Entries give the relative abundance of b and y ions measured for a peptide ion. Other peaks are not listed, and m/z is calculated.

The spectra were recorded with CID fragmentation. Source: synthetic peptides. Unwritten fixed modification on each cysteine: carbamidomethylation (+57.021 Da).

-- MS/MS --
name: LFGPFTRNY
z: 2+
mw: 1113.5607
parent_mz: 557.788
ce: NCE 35
mz, rel. int. (%), annotation
182.08, 10, y1+
261.16, 25, b2+
296.12, 4, y2+
318.18, 11, b3+
350.67, 6, y5++
399.20, 8, y6++
410.23, 7, b7++
415.23, 1, b4+
427.71, 66, y7++
452.23, 12, y3+
467.25, 26, b8++
501.25, 24, y8++
553.27, 3, y4+
663.35, 3, b6+
700.34, 7, y5+
797.39, 23, y6+
819.45, 8, b7+
854.42, 100, y7+
933.49, 12, b8+
1001.48, 4, y8+

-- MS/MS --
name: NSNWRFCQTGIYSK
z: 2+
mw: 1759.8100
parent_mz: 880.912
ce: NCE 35
mz, rel. int. (%), annotation
397.21, 100, y3+
398.71, 42, y7++
502.20, 11, b4+
510.29, 18, y4+
547.24, 5, b8++
552.26, 3, y9++
567.31, 37, y5+
597.76, 8, b9++
626.27, 39, b10++
630.31, 8, y10++
658.31, 47, b5+
668.36, 45, y6+
682.81, 8, b11++
723.35, 26, y11++
764.34, 13, b12++
780.37, 61, y12++
796.42, 18, y7+
805.37, 26, b6+
807.86, 18, b13++
823.89, 13, y13++
956.45, 18, y8+
965.40, 29, b7+
1093.46, 42, b8+
1103.52, 24, y9+
1194.51, 26, b9+
1251.53, 26, b10+
1259.62, 11, y10+
1364.62, 68, b11+
1527.68, 21, b12+
1614.71, 3, b13+

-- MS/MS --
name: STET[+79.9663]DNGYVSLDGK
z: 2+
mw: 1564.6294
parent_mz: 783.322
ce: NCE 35
mz, rel. int. (%), annotation
318.13, 1, b3+
319.16, 23, y3+
391.21, 1, y7++
432.25, 17, y4+
476.74, 1, y9++
499.14, 5, b4+
519.28, 100, y5+
614.17, 25, b5+
618.35, 57, y6+
689.28, 33, y12++
728.21, 9, b6+
739.81, 8, y13++
838.43, 21, y8+
948.30, 6, b8+
952.47, 21, y9+
1047.37, 13, b9+
1067.50, 8, y10+
1134.40, 2, b10+
1247.48, 3, b11+
1248.51, 6, y11+
1362.51, 7, b12+
1419.53, 3, b13+

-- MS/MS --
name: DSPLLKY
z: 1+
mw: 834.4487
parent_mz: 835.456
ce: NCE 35
mz, rel. int. (%), annotation
300.12, 4, b3+
310.18, 19, y2+
413.20, 46, b4+
423.26, 12, y3+
526.29, 100, b5+
536.34, 2, y4+
633.40, 72, y5+
654.38, 25, b6+
720.43, 50, y6+

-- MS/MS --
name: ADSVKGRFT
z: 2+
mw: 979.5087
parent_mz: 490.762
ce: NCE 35
mz, rel. int. (%), annotation
187.07, 6, b2+
267.13, 2, y2+
274.10, 11, b3+
304.68, 14, y5++
354.21, 5, y6++
357.70, 9, b7++
373.17, 3, b4+
397.73, 100, y7++
423.24, 3, y3+
431.23, 11, b8++
455.24, 14, y8++
480.26, 50, y4+
608.35, 49, y5+
707.42, 8, y6+
714.39, 2, b7+
794.45, 4, y7+

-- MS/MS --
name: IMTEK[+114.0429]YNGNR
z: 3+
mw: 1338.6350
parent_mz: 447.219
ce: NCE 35
mz, rel. int. (%), annotation
230.62, 2, y4++
245.13, 11, b2+
312.15, 2, y5++
346.18, 13, y3+
359.18, 2, b5++
433.22, 5, y6++
460.23, 9, y4+
475.22, 2, b4+
497.74, 6, b7++
548.26, 100, y8++
613.78, 14, y9++
623.29, 2, y5+

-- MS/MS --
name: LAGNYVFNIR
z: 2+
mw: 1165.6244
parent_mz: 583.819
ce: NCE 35
mz, rel. int. (%), annotation
175.12, 4, y1+
185.13, 8, b2+
242.15, 3, b3+
288.20, 8, y2+
356.19, 11, b4+
402.25, 25, y3+
406.23, 5, y6++
491.76, 14, y8++
519.26, 23, b5+
527.28, 12, y9++
549.31, 91, y4+
618.32, 14, b6+
648.38, 100, y5+
765.39, 4, b7+
811.45, 44, y6+
879.44, 3, b8+
925.49, 9, y7+
982.51, 62, y8+
992.52, 6, b9+
1053.55, 6, y9+

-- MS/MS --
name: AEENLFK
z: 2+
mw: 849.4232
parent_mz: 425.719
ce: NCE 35
mz, rel. int. (%), annotation
147.11, 5, y1+
201.09, 35, b2+
294.18, 14, y2+
330.13, 4, b3+
390.20, 4, y6++
407.27, 10, y3+
444.17, 1, b4+
521.31, 10, y4+
557.26, 5, b5+
650.35, 100, y5+
704.33, 6, b6+
779.39, 5, y6+